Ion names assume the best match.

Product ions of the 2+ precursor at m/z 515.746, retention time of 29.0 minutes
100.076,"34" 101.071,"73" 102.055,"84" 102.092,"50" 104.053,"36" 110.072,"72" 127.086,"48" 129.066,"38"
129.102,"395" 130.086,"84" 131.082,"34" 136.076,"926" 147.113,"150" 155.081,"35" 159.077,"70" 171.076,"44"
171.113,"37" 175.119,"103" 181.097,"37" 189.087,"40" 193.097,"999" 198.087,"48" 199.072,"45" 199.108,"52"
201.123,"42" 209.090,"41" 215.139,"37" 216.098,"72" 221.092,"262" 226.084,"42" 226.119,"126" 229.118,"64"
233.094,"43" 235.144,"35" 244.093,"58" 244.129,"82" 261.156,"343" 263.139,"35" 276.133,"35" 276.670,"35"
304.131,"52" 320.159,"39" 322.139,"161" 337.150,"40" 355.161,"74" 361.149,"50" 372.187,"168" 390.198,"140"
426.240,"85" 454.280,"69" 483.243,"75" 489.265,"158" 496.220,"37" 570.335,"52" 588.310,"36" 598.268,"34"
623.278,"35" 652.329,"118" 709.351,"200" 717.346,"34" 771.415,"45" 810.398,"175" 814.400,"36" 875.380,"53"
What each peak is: imm E 102.055 | y1-18 129.102 | y1-17 130.086 | internal TG-28 131.082 | imm Y 136.076 | y1 147.113 | internal TG 159.077 | a2 193.097 | internal VE-28 201.123 | internal EN-28 216.098 | b2 221.092 | internal EN-18 226.084 | internal VE 229.118 | internal YV-28 235.144 | internal EN 244.093 | y2-17 244.129 | y2 261.156 | internal YV 263.139 | b3-18 304.131 | internal GYV 320.159 | b3 322.139 | b4-18 361.149 | y3-18 372.187 | y3 390.198 | y4 489.265 | b6-18 623.278 | y5 652.329 | y6 709.351 | y7 810.398
Possible peptides: {"GYTGYVENK": 0.99}
Modifications: none; Formula: C46H67N11O16; Calculated monoisotopic mass: 1029.4767 Da; Backbone bonds with an ion: 7 of 8; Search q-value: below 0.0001; Neutral mass: 1029.477 Da; Residues the ladder does not order: G1-Y2

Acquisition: Sampled organism(s): Drosophila melanogaster. enzyme=trypsin. Data were collected with HCD fragmentation on Q Exactive.